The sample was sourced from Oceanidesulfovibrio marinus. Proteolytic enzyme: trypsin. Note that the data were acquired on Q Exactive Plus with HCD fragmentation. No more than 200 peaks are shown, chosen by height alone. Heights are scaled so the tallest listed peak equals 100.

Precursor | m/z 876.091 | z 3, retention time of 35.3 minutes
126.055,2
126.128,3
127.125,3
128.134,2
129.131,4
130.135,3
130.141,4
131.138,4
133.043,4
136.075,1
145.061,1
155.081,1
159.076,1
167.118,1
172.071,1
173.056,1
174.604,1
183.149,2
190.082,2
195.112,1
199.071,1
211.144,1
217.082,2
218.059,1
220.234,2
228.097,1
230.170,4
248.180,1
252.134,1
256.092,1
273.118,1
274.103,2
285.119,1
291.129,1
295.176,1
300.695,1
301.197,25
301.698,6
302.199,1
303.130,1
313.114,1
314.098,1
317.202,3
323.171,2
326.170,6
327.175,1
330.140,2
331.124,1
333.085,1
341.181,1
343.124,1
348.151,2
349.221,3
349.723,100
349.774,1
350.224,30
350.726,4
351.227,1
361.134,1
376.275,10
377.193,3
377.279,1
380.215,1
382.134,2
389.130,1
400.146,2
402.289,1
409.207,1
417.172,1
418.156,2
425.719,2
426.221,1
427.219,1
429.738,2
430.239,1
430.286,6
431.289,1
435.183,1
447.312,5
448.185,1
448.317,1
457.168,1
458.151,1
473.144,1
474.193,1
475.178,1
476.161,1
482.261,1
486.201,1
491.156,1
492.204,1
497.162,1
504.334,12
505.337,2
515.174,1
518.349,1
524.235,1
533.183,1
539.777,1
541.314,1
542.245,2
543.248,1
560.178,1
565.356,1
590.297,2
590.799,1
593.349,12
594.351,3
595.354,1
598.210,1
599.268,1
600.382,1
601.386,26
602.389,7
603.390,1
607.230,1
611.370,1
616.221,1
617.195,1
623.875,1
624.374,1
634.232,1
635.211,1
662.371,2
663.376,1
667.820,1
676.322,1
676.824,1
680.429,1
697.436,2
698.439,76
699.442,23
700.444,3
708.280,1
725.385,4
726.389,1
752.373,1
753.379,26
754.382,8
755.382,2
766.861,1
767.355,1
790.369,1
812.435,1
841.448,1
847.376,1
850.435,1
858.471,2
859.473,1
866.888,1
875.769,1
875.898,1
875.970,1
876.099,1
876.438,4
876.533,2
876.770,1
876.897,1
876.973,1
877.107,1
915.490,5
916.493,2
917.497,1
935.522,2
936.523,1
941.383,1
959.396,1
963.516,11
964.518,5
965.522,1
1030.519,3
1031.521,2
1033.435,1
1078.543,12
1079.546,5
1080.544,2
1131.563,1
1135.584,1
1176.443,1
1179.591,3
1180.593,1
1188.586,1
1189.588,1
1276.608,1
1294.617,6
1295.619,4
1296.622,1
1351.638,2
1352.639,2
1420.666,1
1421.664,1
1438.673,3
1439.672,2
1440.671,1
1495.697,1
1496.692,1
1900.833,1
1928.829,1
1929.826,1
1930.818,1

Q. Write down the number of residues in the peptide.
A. It has 21 residues.

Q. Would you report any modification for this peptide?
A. Yes, list a TMT 6/10/11-plex tag on the N-terminus, carbamidomethylation on C4, carbamidomethylation on C16 and a TMT 6/10/11-plex tag on K21.

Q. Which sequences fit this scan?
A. [+229.1629]-SIYC[+57.0215]PLDTDGSGTDGC[+57.0215]PPGAK[+229.1629]
Estimated probability: 99%

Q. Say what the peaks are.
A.
ion	m/z
y1	376.28
y2	447.31
y3	504.33
y4	601.39
y4++	301.20
y5	698.44
y5++	349.72
y6	858.47
y6++	429.74
y7	915.49
y8	1030.52
y9	1131.56
y10	1188.59
b1	317.20
b2	430.29
b3	593.35
b4	753.38
b5	850.44
b6	963.52
b7	1078.54
b8	1179.59
b9	1294.62
b10	1351.64
b11	1438.67
b12	1495.70
b16	1928.83
y6-NH3	841.45
b9-H2O	1276.61
b11-H2O	1420.67
a2	402.29
a3	565.36
a4	725.39
a6	935.52
a16	1900.83
int GS	145.06
int PG	155.08
int GT	159.08
int PP-CO	167.12
int DG	173.06
int PL-CO	183.15
int PP	195.11
int DT-H2O	199.07
int PL	211.14
int DT	217.08
int GC[+57.0215]	218.06
int PPG	252.13
int TDG-H2O	256.09
int TDG	274.10
int GSGT	303.13
int PPGA	323.17
int PLD	326.17
int GTDG	331.12
int DGC[+57.0215]	333.09
int TDGS	361.13
int DTDG	389.13
int PLDT	427.22
int C[+57.0215]PLD	486.20
int PLDTD	542.25
int PLDTDG	599.27
C(cam) immonium	133.04
Y immonium	136.08
tag ion	230.17
reporter	126.13
reporter	127.13
reporter	128.13
reporter	129.13
reporter	130.14
reporter	130.14
reporter	131.14
y4++ iso1	301.70
y4++ iso2	302.20
int PLD iso1	327.18
y5++ iso1	350.22
y5++ iso2	350.73
y5++ iso3	351.23
y1 iso1	377.28
y6++ iso1	430.24
b2 iso1	431.29
y2 iso1	448.32
y3 iso1	505.34
int PLDTD iso1	543.25
b3 iso1	594.35
b3 iso2	595.35
y4 iso1	602.39
y4 iso2	603.39
y5 iso1	699.44
y5 iso2	700.44
a4 iso1	726.39
b4 iso1	754.38
b4 iso2	755.38
y6 iso1	859.47
y7 iso1	916.49
y7 iso2	917.50
a6 iso1	936.52
b6 iso1	964.52
b6 iso2	965.52
y8 iso1	1031.52
b7 iso1	1079.55
b7 iso2	1080.54
b8 iso1	1180.59
y10 iso1	1189.59
b9 iso1	1295.62
b9 iso2	1296.62
b10 iso1	1352.64
b11-H2O iso1	1421.66
b11 iso1	1439.67
b11 iso2	1440.67
b12 iso1	1496.69
b16 iso1	1929.83
b16 iso2	1930.82

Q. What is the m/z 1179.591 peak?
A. The m/z 1179.591 peak is b8, meaning the first 8 residues (SIYCPLDT), charge 1+.